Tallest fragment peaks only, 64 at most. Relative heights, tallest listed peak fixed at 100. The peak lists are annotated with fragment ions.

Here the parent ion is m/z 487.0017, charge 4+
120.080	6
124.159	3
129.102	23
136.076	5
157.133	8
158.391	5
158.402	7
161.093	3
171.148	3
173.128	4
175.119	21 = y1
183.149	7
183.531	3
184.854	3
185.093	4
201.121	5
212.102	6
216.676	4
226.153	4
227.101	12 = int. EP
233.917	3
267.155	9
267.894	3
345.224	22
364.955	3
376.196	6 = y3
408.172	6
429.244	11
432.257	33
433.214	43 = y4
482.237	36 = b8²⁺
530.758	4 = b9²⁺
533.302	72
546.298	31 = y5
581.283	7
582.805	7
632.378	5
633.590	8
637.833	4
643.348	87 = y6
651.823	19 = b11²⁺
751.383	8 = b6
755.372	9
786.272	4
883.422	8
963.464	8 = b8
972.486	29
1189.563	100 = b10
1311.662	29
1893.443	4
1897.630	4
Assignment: NRITHEPDPEIPLGSNR [99%]
Formula: C82H133N27O28
Theoretical neutral mass: 1943.9813 Da
Precursor mass error: -1.9 ppm
Explained intensity: 50%
Bond coverage: 9 of 16
Organism: Escherichia coli
Measured neutral mass: 1943.978 Da

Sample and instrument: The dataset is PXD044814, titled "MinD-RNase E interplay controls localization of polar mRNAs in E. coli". Organism of origin: Escherichia coli. Sample details: strain: chi1488 (minicell-producing); material: minicells (cell poles); extract: anti-GFP pull-down of MS2-GFP-bound RNA, on-bead tryptic digest. Proteins were proteolysed with trypsin. MS used: Q Exactive Plus. Note that fragments of known charge are reported as if singly charged.